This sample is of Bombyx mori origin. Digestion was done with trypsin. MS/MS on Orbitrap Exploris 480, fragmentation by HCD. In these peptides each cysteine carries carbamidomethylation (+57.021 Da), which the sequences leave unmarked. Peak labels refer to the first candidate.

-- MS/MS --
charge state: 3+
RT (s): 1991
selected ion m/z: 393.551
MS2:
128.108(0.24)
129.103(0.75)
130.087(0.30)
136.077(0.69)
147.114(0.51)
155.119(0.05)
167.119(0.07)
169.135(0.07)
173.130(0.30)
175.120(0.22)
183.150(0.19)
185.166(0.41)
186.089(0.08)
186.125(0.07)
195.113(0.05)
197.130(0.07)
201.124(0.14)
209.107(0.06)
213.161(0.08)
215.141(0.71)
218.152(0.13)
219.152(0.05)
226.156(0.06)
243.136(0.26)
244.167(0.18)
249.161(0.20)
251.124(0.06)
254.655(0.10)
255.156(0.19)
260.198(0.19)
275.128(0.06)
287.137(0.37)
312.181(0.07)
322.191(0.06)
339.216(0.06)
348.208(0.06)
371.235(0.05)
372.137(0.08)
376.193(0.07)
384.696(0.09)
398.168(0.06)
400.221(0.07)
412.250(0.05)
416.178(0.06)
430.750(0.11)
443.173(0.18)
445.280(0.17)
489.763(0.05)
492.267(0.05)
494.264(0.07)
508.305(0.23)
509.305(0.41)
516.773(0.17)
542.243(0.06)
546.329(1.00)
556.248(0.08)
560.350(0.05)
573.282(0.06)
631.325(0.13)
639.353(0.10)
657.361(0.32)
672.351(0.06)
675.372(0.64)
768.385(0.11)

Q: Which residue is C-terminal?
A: Lysine [K].

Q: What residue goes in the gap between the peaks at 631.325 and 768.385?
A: The separation is 137.060, consistent with histidine (H) at residue mass 137.059.

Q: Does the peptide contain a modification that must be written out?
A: No reportable modification.

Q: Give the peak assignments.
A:
y1: 147.11
y2: 218.15
y4: 494.26
y5: 631.33
y6: 768.39
y6(2+): 384.70
y8(2+): 489.76
b2: 201.12
b9(2+): 516.77
y1-H2O: 129.10
y1-NH3: 130.09
a2: 173.13
y2+i: 219.15

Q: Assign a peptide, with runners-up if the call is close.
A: VTPIHHFEAK (confidence 0.99)

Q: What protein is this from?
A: peptidylprolyl isomerase (FKBP59 homologue, Q5CCL2), residues 317 to 326.